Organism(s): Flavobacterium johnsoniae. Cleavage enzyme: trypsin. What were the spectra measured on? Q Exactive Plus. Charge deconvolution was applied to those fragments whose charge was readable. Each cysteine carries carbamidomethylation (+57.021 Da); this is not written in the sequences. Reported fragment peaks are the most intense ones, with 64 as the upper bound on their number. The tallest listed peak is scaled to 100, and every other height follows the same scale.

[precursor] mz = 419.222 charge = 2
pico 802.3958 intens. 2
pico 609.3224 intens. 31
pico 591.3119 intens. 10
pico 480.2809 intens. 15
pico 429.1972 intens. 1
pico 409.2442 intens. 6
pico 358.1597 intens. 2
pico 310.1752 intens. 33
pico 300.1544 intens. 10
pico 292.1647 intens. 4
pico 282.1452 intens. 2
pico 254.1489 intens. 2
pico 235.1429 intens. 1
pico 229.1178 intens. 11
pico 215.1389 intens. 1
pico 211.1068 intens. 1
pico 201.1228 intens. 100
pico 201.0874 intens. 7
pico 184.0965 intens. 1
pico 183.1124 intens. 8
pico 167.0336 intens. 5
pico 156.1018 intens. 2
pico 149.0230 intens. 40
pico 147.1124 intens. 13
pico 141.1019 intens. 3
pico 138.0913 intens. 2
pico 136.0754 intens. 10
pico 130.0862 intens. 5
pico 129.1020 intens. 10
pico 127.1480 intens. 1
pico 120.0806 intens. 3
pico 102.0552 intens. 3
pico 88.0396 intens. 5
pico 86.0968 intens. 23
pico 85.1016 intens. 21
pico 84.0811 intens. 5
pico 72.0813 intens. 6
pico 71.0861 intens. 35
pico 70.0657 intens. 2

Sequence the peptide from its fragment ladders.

The precursor appears at m/z 419.222 with charge 2+; its neutral mass is 836.429 Da.

With water plus a proton (19.018) as the starting point, the y ladder from the C-terminus reads:
y1 147.1124: +128.0946 = K
y2 310.1752: +163.0628 = Y
y3 409.2442: +99.0690 = V
y4 480.2809: +71.0367 = A
y5 609.3224: +129.0415 = E
From the final y ion to the full peptide (MH+): 228.11 = a gap that may be D + L/I, or E + V (this step gives no order)

Take a proton (1.007) as the start and read the b series from the N-terminus:
b2 229.1178: +228.1105 = a gap that may be D + L/I, or E + V, or M + P (this step gives no order)
b3 358.1597: +129.0419 = E
b4 429.1972: +71.0375 = A
The last b ion falls 390.23 short of MH+ minus water, which corresponds to an unresolved gap

These steps get as far as [228.1105]EAVYK, leaving the gaps open.

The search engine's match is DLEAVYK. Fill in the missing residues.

228.1105 = DL (calculated 228.111)
The whole peptide comes to 836.428 Da, against 836.429 measured.

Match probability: 99%
Explained peaks: y1 147.1124, y2 310.1752, y3 409.2442, y4 480.2809, y5 609.3224, b2 229.1178, b3 358.1597, b4 429.1972, y1-18 129.1020, y1-17 130.0862, y2-18 292.1647, y5-18 591.3119, b2-18 211.1068, a1 88.0396, a2 201.1228, internal EA 201.0874, internal EAV-18 282.1452, internal EAV 300.1544, immonium V 72.0813, immonium K-17 84.0811, immonium L/I 86.0968, immonium E 102.0552, immonium Y 136.0754